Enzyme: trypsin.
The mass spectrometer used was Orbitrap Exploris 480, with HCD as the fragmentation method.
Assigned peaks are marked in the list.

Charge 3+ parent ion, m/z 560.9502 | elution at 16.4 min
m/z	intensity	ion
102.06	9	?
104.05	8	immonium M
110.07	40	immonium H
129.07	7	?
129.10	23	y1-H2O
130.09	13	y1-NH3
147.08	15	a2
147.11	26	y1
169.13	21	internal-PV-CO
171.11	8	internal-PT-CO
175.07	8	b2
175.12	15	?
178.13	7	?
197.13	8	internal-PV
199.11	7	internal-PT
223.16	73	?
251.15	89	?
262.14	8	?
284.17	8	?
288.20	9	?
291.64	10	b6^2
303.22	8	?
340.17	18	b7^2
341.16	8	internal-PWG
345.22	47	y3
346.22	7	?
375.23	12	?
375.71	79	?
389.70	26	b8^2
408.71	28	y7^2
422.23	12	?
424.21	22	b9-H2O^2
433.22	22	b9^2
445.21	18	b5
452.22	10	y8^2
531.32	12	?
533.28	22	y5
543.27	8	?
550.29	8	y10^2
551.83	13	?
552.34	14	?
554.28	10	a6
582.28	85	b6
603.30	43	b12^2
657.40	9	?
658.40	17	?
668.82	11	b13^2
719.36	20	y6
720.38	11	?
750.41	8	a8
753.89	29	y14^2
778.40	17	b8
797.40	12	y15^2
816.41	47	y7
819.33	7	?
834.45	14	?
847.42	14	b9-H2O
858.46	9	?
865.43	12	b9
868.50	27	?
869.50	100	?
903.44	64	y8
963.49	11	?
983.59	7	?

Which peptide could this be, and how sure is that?
#1 SSGGRHPVSPWGMPTK (prob. 0.99)